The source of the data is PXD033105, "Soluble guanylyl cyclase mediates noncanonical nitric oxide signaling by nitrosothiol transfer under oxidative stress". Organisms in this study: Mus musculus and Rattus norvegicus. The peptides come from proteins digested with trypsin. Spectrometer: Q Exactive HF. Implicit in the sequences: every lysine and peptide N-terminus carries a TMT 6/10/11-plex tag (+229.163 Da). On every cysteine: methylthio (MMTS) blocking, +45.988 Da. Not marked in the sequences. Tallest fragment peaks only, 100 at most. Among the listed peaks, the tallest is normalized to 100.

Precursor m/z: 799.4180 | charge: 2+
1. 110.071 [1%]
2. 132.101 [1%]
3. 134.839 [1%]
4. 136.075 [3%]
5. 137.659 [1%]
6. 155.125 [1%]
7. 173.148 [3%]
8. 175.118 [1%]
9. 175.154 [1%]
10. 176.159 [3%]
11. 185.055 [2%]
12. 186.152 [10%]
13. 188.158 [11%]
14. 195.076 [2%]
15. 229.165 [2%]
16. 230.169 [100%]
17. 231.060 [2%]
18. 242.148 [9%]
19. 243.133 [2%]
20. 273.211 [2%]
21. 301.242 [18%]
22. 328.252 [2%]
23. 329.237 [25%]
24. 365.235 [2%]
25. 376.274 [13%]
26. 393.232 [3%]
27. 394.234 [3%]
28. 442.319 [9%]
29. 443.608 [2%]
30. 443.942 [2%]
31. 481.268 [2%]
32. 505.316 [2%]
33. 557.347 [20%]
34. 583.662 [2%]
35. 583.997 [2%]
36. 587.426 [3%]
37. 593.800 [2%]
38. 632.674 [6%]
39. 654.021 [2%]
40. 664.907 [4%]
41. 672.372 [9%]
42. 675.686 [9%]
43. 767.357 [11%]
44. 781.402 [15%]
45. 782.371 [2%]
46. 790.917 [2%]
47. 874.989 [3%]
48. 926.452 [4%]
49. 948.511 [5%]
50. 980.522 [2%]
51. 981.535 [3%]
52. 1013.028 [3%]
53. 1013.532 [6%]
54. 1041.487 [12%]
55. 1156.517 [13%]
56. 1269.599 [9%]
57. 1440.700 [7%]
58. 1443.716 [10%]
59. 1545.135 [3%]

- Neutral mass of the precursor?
  1596.821 Da, found by subtracting 1.00728 from the m/z and multiplying the difference by 2.

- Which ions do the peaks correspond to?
  y1+ 376.274, y2+ 505.316, y6+ 1041.487, y7+ 1156.517, y8+ 1269.599, b1+ 329.237, b2+ 442.319, b3+ 557.347, b4+ 672.372, a1+ 301.242, imm Y 136.075, tag ion 230.169

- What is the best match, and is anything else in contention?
  - VIDDEEYEK - 0.99

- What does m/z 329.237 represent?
  The peak at m/z 329.237 comes from b1+, that is, the first residue (V), charge 1+.

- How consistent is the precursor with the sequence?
  Since the calculated m/z is 799.4217, the error works out to -4.6 ppm.